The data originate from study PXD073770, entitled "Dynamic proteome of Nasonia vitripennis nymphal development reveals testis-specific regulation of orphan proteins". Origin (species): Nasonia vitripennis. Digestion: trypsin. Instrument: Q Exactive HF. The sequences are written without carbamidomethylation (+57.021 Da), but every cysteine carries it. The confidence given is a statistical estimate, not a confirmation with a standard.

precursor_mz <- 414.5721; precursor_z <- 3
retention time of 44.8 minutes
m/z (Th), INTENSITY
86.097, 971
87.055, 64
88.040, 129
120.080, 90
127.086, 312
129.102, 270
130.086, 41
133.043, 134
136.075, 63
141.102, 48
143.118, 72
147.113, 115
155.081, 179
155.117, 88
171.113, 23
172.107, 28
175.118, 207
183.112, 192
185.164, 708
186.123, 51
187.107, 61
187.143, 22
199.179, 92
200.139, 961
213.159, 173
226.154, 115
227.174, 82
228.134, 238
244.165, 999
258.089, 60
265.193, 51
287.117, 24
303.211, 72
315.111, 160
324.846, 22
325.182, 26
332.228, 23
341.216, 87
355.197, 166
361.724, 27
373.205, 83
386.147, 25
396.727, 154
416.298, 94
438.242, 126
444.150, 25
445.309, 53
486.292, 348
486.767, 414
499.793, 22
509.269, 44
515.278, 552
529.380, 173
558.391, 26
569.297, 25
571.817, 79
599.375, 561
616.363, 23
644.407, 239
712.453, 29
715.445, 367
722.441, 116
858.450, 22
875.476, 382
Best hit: VLGPCADILKR
Confidence: confident, 99%
Theoretical neutral mass: 1240.6962 Da; Error: -1.4 ppm
Assigned peaks: 86.097 (imm(L/I)), 88.040 (imm(D)), 127.086 (int GP-CO), 133.043 (imm(C(cam))), 143.118 (int LG-CO), 155.081 (int GP), 171.113 (int LG), 175.118 (y1), 185.164 (a2), 199.179 (int IL-CO), 200.139 (y3-NH3++), 213.159 (b2), 227.174 (int IL), 258.089 (int PC), 265.193 (y4++), 303.211 (y2), 315.111 (int GPC), 324.846 (y8+++), 325.182 (y8+++ isotope), 386.147 (int GPCA), 416.298 (y3), 438.242 (y7++), 444.150 (int PCAD), 486.767 (y8++), 515.278 (y9++), 529.380 (y4), 571.817 (y10++), 644.407 (y5), 715.445 (y6), 858.450 (y7-NH3), 875.476 (y7)